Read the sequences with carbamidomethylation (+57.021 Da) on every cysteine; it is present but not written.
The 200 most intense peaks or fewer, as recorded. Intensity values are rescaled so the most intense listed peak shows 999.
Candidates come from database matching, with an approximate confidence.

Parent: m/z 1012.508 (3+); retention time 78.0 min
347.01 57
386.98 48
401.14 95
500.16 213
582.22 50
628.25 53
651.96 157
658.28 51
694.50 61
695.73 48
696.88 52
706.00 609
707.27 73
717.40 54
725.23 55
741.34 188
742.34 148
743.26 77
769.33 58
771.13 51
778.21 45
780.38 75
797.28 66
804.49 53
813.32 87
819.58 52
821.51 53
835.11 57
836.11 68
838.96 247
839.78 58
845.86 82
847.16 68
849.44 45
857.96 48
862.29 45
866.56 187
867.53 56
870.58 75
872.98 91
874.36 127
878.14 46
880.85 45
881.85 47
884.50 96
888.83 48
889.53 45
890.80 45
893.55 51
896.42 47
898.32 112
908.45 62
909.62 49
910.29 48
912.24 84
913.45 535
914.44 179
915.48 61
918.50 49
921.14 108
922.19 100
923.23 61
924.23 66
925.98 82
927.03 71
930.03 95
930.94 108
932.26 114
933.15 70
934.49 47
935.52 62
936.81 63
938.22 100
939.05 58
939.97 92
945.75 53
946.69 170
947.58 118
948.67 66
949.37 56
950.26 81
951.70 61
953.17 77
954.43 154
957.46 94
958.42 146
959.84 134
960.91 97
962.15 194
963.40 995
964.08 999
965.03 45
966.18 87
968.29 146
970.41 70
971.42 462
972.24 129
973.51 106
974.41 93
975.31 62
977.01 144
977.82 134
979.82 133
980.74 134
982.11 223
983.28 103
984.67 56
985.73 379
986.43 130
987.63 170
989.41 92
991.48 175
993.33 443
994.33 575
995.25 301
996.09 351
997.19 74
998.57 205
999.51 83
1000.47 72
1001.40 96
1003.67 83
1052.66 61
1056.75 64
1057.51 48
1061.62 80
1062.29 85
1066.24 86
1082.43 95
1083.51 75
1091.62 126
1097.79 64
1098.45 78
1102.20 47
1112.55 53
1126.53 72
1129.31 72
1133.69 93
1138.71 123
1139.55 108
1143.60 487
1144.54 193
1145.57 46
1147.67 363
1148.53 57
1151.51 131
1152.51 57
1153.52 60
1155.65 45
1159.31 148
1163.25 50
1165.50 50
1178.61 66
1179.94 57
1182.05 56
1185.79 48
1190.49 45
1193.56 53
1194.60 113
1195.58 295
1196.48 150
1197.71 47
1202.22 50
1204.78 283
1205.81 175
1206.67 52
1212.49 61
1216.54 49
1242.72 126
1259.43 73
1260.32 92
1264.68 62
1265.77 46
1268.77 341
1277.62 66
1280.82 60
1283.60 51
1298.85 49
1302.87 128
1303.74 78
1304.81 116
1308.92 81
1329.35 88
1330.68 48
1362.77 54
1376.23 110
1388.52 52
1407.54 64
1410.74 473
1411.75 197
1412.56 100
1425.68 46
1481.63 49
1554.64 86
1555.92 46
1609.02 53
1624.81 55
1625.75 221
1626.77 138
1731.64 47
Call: [+42.0106]-ATADVQNPTAALTEEAPAVETPVAAEEVAK (90%)
Calculated mass: 3034.4983 Da | Matched intensity: 24% | Bond coverage: 13 of 29 | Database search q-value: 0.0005
Fragment ions: y14++ (706.00), y9 (913.45), y11 (1143.60), y14 (1410.74), y23++ (1147.67), y25++ (1268.77), b12 or b24++ (1195.58), y24++ (1204.78), b16 (1625.75), b5 (500.16), y14 iso1 (1411.75), y11 iso1 (1144.54), y15++ (741.34), y9 iso1 (914.44), b16 iso1 (1626.77), y12 (1242.72), y18++ (921.14), b4 (401.14), b11 (1082.43), b16++ (813.32), b15 (1554.64), b21++ (1062.29), b11 iso1 (1083.51), y11-NH3 (1126.53), y7 (717.40), b6 (628.25), y9-NH3 (896.42), b14 (1425.68)

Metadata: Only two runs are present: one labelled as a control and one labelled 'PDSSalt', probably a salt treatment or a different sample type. Protease used: trypsin. Fragmented by CID. Fragments were measured at unit resolution, so match them within 0.5 m/z.